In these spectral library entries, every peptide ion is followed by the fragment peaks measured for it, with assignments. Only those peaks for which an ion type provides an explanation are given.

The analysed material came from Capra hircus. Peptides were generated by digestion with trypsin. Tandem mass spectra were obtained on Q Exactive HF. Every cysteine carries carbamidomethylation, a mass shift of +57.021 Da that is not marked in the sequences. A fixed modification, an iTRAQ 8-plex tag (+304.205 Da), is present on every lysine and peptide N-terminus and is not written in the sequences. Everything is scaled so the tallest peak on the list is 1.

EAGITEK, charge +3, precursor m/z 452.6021
102.055|0.136 "imm. E"
305.209|0.288 "tag ion"
406.253|0.096 "a1"
434.251|0.474 "b1"
505.285|0.220 "b2"
534.321|0.090 "a3"
562.310|1.000 "b3"
580.353|0.158 "y2"
675.397|0.081 "b4"
681.406|0.116 "y3"
Chance of being right: 95%